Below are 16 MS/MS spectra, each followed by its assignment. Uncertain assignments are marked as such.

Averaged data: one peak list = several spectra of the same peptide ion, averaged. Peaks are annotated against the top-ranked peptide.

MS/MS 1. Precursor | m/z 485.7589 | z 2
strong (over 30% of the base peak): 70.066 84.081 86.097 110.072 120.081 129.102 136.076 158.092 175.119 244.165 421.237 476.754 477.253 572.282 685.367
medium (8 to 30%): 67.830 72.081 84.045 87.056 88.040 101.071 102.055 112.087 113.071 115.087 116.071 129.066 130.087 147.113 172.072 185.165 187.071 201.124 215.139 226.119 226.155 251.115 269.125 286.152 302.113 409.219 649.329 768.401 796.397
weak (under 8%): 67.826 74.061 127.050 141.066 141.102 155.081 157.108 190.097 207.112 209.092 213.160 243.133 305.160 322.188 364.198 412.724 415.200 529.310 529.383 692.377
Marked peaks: 86.097 [Imm-L/I] | 175.119 [y(1)] | 421.237 [y(6)^2] | 477.253 [precursor-18^2 isotope] | 120.081 [Imm-F] | 476.754 [precursor-18^2] | 685.367 [y(5)] | 572.282 [y(4)] | 158.092 [y(1)-17] | 136.076 [Imm-Y] | 269.125 [b(2)-17] | 409.219 [y(3)] | 84.045 [Imm-E-18] | 112.087 [Imm-R-17] | 102.055 [a(1)] | 286.152 [b(2)] | 796.397 [b(6)] | 649.329 [b(5)] | 768.401 [a(6)] | 305.160 [y(2)-17] | 322.188 [y(2)] | 412.724 [y(6)-17^2] | 157.108 [y(1)-18]
Proposed peptide: ERIYSFR, probability 99%
Intensity explained: 53%; Bonds covered: 6 of 6; Protein: Sulfate adenylyltransferase subunit 2 (cysD, P21156); Protein positions: 146-152

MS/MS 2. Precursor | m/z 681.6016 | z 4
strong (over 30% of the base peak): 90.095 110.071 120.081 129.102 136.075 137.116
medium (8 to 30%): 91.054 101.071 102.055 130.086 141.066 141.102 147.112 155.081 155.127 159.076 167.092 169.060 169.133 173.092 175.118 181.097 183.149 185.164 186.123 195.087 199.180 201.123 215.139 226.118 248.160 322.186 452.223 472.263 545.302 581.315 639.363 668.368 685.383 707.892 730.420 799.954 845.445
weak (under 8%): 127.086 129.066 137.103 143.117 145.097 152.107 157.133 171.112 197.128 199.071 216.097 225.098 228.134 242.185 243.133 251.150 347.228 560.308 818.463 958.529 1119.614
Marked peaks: 129.102 [y(1)-18] | 110.071 [Imm-H] | 102.055 [Imm-E] | 130.086 [y(1)-17] | 147.112 [y(1)] | 248.160 [y(2)] | 685.383 [b(6)] | 818.463 [y(7)] | 347.228 [y(3)]
Proposed peptide: KVLES(+57.02)AIANAEHNDGADIDDLKVTK, probability 60%; or something unlisted, probability 40%

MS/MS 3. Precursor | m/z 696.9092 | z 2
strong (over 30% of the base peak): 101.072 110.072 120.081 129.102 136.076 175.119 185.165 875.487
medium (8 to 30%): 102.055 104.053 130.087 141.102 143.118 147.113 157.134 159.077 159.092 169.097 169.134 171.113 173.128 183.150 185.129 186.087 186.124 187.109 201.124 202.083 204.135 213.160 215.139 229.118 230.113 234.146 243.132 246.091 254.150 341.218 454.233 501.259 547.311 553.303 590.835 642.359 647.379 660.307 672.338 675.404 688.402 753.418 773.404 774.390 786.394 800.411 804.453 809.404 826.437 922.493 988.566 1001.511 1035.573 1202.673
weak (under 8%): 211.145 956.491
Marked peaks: 175.119 [y(1)] | 120.081 [Imm-F] | 136.076 [Imm-Y] | 101.072 [Imm-Q] | 185.165 [a(2)] | 341.218 [b(3)] | 213.160 [b(2)] | 809.404 [y(6)-17] | 590.835 [y(9)^2] | 922.493 [y(7)-17] | 688.402 [precursor-17^2] | 647.379 [y(10)^2] | 826.437 [y(6)] | 1035.573 [y(8)-17]
Proposed peptide: VLQLINAYRFR, probability 99%
Intensity explained: 29%; Bonds covered: 5 of 10; Protein: 2-oxoglutarate dehydrogenase E1 component (sucA, P0AFG3); Protein positions: 92-102

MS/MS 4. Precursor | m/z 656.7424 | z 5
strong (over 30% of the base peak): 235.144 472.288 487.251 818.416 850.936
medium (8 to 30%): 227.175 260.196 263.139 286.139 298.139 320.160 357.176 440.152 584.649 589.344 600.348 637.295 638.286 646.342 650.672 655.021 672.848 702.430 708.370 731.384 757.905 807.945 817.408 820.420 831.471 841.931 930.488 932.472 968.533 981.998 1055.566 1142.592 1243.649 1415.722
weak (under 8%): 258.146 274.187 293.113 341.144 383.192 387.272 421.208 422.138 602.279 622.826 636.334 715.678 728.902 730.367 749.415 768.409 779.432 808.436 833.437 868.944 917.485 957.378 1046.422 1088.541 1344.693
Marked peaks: 850.936 [y(16)^2] | 708.370 [y(13)^2] | 1142.592 [y(10)] | 757.905 [y(14)^2] | 932.472 [y(17)^2] | 286.139 [internal GEV] | 1243.649 [y(11)] | 1055.566 [y(9)] | 831.471 [y(7)] | 702.430 [y(6)] | 320.160 [internal VYG] | 589.344 [y(5)] | 968.533 [y(8)] | 357.176 [internal GEVA] | 672.848 [y(12)^2] | 841.931 [y(16)-18^2] | 1415.722 [y(13)] | 981.998 [y(18)^2] | 1344.693 [y(12)] | 387.272 [y(3)] | 274.187 [y(2)]
Proposed peptide: AIRWYAEAIDKVYGEVATTSSHELAMIVR, probability 99%
Intensity explained: 31%; Bonds covered: 15 of 28; Protein: NADP/NAD-dependent aldehyde dehydrogenase PuuC (puuC, P23883); Protein positions: 127-155

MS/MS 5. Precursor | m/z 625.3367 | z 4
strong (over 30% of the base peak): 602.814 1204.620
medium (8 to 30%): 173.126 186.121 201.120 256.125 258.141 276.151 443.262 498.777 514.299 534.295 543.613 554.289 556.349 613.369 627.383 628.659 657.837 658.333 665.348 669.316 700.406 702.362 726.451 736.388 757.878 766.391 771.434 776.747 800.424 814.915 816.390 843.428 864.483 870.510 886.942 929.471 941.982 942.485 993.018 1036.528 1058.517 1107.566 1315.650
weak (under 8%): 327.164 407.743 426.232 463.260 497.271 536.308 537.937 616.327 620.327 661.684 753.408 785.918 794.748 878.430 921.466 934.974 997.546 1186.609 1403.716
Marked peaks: 1204.620 [y(11)] | 602.814 [y(11)^2] | 543.613 [y(15)^3] | 173.126 [internal LS-28] | 658.333 [y(12)-17^2] | 613.369 [b(6)] | 1036.528 [y(9)] | 201.120 [internal LS] | 702.362 [y(13)^2] | 814.915 [y(15)^2] | 514.299 [b(5)] | 886.942 [y(17)^2] | 258.141 [y(2)-18] | 736.388 [y(6)] | 843.428 [y(16)^2] | 757.878 [y(14)-17^2] | 186.121 [y(3)-18^2] | 276.151 [y(2)] | 726.451 [b(7)] | 657.837 [y(12)-18^2] | 1107.566 [y(10)] | 870.510 [b(9)] | 766.391 [y(14)^2] | 554.289 [y(10)^2] | 1315.650 [y(12)-17] | 864.483 [y(7)] | 665.348 [y(5)] | 993.018 [y(19)^2] | 536.308 [y(4)] | 878.430 [y(17)-17^2] | 1403.716 [y(13)] | 1186.609 [y(11)-18] | 934.974 [y(18)-17^2] | 497.271 [b(5)-17]
Proposed peptide: (+57.02)-VAASKVLSGPQAQPAGDKAEFIEK, probability 50%; or VAASK(+57.02)VLSGPQAQPAGDKAEFIEK, probability 45%
Protein: 6-phosphogluconate dehydrogenase, decarboxylating (gnd, P00350); Protein positions: 297-320

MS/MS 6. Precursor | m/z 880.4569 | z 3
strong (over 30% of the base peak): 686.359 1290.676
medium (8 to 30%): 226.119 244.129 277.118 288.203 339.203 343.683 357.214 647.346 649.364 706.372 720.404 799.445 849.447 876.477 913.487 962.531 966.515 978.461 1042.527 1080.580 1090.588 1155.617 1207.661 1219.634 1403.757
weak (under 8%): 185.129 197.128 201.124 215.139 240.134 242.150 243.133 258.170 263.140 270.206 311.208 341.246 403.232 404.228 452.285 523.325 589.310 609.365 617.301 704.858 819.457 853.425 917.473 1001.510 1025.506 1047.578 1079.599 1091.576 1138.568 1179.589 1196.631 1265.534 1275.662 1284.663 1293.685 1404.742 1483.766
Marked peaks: 686.359 [y(7)] | 913.487 [y(9)] | 1042.527 [y(10)] | 1155.617 [y(11)] | 966.515 [b(9)] | 1207.661 [b(11)] | 720.404 [b(7)-18] | 343.683 [y(7)^2] | 799.445 [y(8)] | 243.133 [b(2)] | 1079.599 [b(10)] | 215.139 [a(2)] | 589.310 [y(6)] | 609.365 [b(6)] | 853.425 [b(8)] | 1284.663 [y(12)] | 404.228 [y(4)] | 1025.506 [y(10)-17]
Proposed peptide: LEGPIVEDILQF(+0.98)ELENLPGQSAAR, probability 99%
Intensity explained: 39%; Bonds covered: 14 of 23; Protein: Cardiolipin synthase B (clsB, P0AA84); Protein positions: 151-174

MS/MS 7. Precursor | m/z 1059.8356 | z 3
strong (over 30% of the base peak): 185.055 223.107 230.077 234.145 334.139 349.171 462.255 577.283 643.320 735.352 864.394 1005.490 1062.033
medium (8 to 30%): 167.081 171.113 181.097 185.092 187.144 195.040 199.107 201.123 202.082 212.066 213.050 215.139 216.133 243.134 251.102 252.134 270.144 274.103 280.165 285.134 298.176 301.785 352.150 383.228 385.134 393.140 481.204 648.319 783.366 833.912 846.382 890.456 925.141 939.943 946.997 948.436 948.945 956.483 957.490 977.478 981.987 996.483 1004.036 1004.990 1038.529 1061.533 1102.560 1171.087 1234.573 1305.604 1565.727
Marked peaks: 234.145 [y(2)] | 735.352 [y(7)] | 349.171 [y(3)] | 864.394 [y(8)] | 230.077 [b(2)] | 462.255 [y(4)] | 577.283 [y(5)] | 977.478 [y(9)] | 648.319 [y(6)] | 213.050 [b(2)-17] | 270.144 [internal PTA] | 252.134 [internal PTA-18] | 212.066 [b(2)-18] | 274.103 [internal SAD] | 846.382 [y(8)-18] | 202.082 [a(2)] | 481.204 [b(5)-18] | 383.228 [internal PTAL] | 216.133 [y(2)-18]
Proposed peptide: DNPTALFHQLC(+57.02)GDRPAT(+79.97)LLLESADIDSK, probability 65%; or DNPT(+79.97)ALFHQLC(+57.02)GDRPATLLLESADIDSK, probability 20%
Protein: Anthranilate synthase component 1 (trpE, P00895); Protein positions: 19-46

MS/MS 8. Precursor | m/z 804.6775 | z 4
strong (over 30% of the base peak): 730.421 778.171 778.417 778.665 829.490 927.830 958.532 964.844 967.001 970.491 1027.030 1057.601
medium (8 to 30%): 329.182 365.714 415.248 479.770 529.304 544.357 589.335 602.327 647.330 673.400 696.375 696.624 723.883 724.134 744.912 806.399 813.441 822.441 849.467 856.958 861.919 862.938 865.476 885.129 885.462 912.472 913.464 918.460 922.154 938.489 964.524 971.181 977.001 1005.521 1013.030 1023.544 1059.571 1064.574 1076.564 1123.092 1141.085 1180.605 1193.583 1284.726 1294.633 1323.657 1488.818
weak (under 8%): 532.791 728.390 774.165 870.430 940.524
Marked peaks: 730.421 [y(6)] | 958.532 [y(8)] | 829.490 [y(7)] | 1057.601 [y(9)] | 967.001 [y(17)^2] | 415.248 [y(7)^2] | 813.441 [y(14)^2] | 329.182 [b(3)] | 673.400 [y(5)] | 856.958 [y(15)^2] | 365.714 [y(6)^2] | 544.357 [y(4)] | 744.912 [y(13)^2] | 1488.818 [y(13)] | 1123.092 [y(21)^2] | 1180.605 [y(22)^2] | 938.489 [y(16)^2] | 479.770 [y(8)^2] | 1284.726 [y(11)] | 529.304 [y(9)^2] | 940.524 [y(8)-18]
Proposed peptide: TVQPLM(+15.99)K(+42.05)DGAALGYSHGFNIVEVGEQIRK, probability 99%
Intensity explained: 39%; Bonds covered: 15 of 28; Protein: Ketol-acid reductoisomerase (NADP(+)) (ilvC, P05793); Protein positions: 117-145

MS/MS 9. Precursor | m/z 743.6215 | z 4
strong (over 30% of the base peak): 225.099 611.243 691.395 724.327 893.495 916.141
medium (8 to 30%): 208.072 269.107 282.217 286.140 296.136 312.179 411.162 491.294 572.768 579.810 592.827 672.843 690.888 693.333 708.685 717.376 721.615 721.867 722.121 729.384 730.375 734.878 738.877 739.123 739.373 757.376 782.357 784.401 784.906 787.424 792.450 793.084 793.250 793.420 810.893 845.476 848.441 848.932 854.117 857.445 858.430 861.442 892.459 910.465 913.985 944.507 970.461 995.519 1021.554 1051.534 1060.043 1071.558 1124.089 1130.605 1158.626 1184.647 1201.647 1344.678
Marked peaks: 225.099 [b(2)] | 893.495 [y(9)] | 611.243 [b(6)] | 724.327 [b(7)] | 691.395 [y(7)] | 848.932 [y(16)-18^2] | 739.373 [precursor-17^4] | 1021.554 [y(10)] | 296.136 [b(3)] | 792.450 [y(8)] | 784.906 [y(15)-18^2] | 739.123 [precursor-18^4] | 579.810 [y(11)^2] | 729.384 [y(14)^2] | 1344.678 [y(13)] | 672.843 [y(13)^2] | 1051.534 [y(19)-18^2] | 693.333 [b(12)^2] | 411.162 [b(4)] | 721.867 [y(26)^4] | 572.768 [b(10)^2] | 722.121 [y(26)^4 isotope]
Proposed peptide: SHADAELKEYLQQ(+0.98)LGEHQTTSIGSSLK, probability 55%; or SHADAELKEYLQ(+0.98)QLGEHQTTSIGSSLK, probability 40%
Protein: 3'(2'),5'-bisphosphate nucleotidase CysQ (cysQ, P22255); Protein positions: 157-183

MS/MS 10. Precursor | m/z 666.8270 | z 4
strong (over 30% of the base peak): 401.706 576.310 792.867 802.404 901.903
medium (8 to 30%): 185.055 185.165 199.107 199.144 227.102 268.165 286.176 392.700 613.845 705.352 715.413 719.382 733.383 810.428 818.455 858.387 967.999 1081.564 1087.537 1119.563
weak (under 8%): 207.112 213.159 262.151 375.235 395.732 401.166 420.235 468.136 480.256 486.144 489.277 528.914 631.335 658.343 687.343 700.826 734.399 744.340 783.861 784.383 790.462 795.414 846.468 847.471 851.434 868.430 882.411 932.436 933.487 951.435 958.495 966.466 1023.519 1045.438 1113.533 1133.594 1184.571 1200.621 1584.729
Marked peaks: 802.404 [y(7)] | 401.706 [y(7)^2] | 576.310 [y(5)] | 705.352 [y(6)] | 392.700 [y(7)-18^2] | 1087.537 [y(10)] | 958.495 [y(9)] | 489.277 [y(4)] | 882.411 [b(16)^2] | 1023.519 [y(18)-18^2] | 262.151 [y(2)] | 687.343 [y(6)-18] | 1200.621 [y(11)] | 375.235 [y(3)] | 868.430 [y(15)^2]
Proposed peptide: NNGSEVQSLDPHK(+58.01)IEGVPESNISR, probability 90%
Intensity explained: 39%; Bonds covered: 11 of 23; Protein: Periplasmic oligopeptide-binding protein OppA (oppA, P23843); Protein positions: 44-67

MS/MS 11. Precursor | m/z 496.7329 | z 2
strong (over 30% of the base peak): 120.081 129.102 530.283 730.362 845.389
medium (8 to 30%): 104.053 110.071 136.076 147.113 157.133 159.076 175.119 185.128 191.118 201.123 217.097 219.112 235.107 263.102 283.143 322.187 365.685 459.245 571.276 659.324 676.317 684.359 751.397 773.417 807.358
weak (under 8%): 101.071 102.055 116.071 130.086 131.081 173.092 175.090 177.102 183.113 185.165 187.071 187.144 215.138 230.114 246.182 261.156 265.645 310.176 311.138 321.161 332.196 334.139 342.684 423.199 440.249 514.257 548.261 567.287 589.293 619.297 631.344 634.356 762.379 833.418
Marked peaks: 120.081 [Imm-F] | 730.362 [y(6)] | 845.389 [y(7)] | 530.283 [y(4)] | 263.102 [b(2)] | 175.119 [y(1)] | 235.107 [a(2)] | 659.324 [y(5)] | 110.071 [Imm-H] | 459.245 [y(3)] | 365.685 [y(6)^2] | 159.076 [internal DA-28] | 322.187 [y(2)] | 423.199 [y(7)^2] | 334.139 [b(3)] | 102.055 [Imm-E] | 187.071 [internal DA] | 265.645 [y(4)^2] | 321.161 [y(5)-18^2]
Proposed peptide: FDAEAHFR, probability 99%
Intensity explained: 49%; Bonds covered: 7 of 7; Protein: Hydrogenase maturation factor HypD (hypD, P24192); Protein positions: 302-309

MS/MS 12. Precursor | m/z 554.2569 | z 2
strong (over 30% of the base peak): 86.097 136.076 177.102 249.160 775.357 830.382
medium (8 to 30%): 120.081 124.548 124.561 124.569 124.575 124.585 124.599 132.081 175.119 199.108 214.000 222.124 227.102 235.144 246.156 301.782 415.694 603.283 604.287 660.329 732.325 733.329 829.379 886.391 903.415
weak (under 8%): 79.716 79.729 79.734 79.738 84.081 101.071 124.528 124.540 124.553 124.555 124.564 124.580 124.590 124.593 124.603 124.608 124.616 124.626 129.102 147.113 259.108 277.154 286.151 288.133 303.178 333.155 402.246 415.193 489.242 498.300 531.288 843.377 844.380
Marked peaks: 177.102 [a(1)] | 775.357 [y(6)] | 175.119 [y(1)] | 120.081 [Imm-F] | 886.391 [y(7)-17] | 660.329 [y(5)] | 903.415 [y(7)] | 531.288 [y(4)] | 402.246 [y(3)] | 303.178 [y(2)] | 101.071 [Imm-Q] | 333.155 [b(2)] | 286.151 [y(2)-17]
Proposed peptide: (+57.02)-FQDEEVQR, probability 99%
Intensity explained: 24%; Bonds covered: 7 of 7; Protein: Chaperone protein DnaK (dnaK, P0A6Y8); Protein positions: 77-84

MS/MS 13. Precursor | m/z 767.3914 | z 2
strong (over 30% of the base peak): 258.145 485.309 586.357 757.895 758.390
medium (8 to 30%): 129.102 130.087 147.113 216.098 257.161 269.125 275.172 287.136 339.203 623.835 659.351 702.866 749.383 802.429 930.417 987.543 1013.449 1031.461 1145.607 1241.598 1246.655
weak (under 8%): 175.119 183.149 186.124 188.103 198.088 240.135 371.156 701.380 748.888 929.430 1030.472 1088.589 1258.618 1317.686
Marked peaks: 758.390 [precursor-18^2] | 485.309 [y(4)] | 586.357 [y(5)] | 258.145 [y(2)-17] | 275.172 [y(2)] | 147.113 [y(1)] | 129.102 [y(1)-18] | 257.161 [y(2)-18] | 802.429 [y(7)] | 1031.461 [b(10)-18] | 930.417 [b(9)-18] | 216.098 [b(2)] | 287.136 [b(3)] | 1241.598 [b(12)-18] | 339.203 [internal PIQ] | 130.087 [y(1)-17] | 269.125 [b(3)-18] | 371.156 [b(4)-17] | 198.088 [b(2)-18] | 701.380 [y(6)] | 188.103 [a(2)]
Proposed peptide: QSATGTK(+58.01)TDTPIQK, probability 99%
Intensity explained: 67%; Bonds covered: 8 of 13; Protein: Ferrichrome outer membrane transporter/phage receptor (fhuA, P06971); Protein positions: 65-78

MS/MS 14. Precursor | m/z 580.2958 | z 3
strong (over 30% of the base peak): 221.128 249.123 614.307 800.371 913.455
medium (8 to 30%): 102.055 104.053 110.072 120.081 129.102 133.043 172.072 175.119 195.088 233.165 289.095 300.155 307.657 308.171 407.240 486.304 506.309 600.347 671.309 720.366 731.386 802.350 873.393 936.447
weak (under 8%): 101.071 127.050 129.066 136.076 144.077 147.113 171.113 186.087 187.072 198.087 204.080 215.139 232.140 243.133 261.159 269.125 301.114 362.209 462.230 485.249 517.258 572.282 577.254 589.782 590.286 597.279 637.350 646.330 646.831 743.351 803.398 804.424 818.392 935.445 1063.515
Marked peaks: 913.455 [y(8)-17] | 486.304 [y(4)] | 175.119 [y(1)] | 600.347 [y(5)] | 104.053 [Imm-M] | 731.386 [y(6)] | 506.309 [b(5)] | 308.171 [b(3)] | 110.072 [Imm-H] | 195.088 [b(2)] | 407.240 [b(4)] | 101.071 [Imm-Q] | 301.114 [internal DGQ] | 637.350 [b(6)] | 485.249 [y(9)-18^2]
Proposed peptide: GHIVVMDGQAMNPTIR, probability 99%
Intensity explained: 22%; Bonds covered: 9 of 15

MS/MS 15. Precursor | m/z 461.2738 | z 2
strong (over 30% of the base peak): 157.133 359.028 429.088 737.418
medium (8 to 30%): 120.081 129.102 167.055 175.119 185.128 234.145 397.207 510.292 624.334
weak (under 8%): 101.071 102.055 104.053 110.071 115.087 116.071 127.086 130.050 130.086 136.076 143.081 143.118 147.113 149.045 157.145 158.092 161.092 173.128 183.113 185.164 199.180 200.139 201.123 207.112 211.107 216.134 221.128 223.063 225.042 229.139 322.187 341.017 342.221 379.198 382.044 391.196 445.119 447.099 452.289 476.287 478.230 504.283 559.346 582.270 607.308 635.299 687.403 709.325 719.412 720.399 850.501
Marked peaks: 157.133 [a(2)] | 737.418 [y(6)] | 624.334 [y(5)] | 185.128 [b(2)] | 397.207 [y(3)] | 234.145 [y(2)] | 129.102 [y(1)-18] | 510.292 [y(4)] | 147.113 [y(1)] | 136.076 [Imm-Y] | 607.308 [y(5)-17] | 391.196 [internal NIY] | 130.086 [y(1)-17] | 216.134 [y(2)-18] | 478.230 [internal NIYS] | 720.399 [y(6)-17] | 379.198 [y(3)-18] | 504.283 [internal INIY] | 719.412 [y(6)-18] | 850.501 [y(7)]
Proposed peptide: AIINIYSK, probability 99%
Intensity explained: 50%; Bonds covered: 7 of 7

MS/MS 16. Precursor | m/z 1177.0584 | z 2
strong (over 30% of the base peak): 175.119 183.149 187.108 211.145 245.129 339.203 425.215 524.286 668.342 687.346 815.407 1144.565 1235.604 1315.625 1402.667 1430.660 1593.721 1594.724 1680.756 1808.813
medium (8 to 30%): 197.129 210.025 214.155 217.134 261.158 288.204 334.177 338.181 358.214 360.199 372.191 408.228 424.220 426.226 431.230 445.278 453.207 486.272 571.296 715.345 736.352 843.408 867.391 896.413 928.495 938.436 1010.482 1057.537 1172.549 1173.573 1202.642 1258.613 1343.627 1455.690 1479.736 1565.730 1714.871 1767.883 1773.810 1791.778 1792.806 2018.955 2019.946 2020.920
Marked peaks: 339.203 [internal PIQ] | 425.215 [y(3)] | 687.346 [y(5)] | 1594.724 [y(13)] | 175.119 [y(1)] | 1315.625 [y(11)] | 524.286 [y(4)] | 187.108 [b(2)] | 1144.565 [y(9)] | 1402.667 [y(12)] | 815.407 [y(6)] | 928.495 [y(7)] | 2019.946 [y(17)] | 1010.482 [y(17)^2] | 426.226 [y(3) isotope] | 1791.778 [y(15)-18] | 1792.806 [y(15)-17] | 431.230 [b(4)] | 486.272 [internal FPIQ] | 896.413 [y(15)-18^2] | 1057.537 [y(8)] | 338.181 [y(2)] | 2020.920 [y(17) isotope] | 334.177 [b(3)] | 1258.613 [y(10)] | 358.214 [internal FPI]
Proposed peptide: SVFPIQSY(+28.99)SGNSELQYVSYR, probability 99%
Intensity explained: 45%; Bonds covered: 16 of 19; Protein: DNA-directed RNA polymerase subunit beta (rpoB, P0A8V2); Protein positions: 55-74

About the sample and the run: Sample species: Escherichia coli. The spectra were recorded with HCD fragmentation.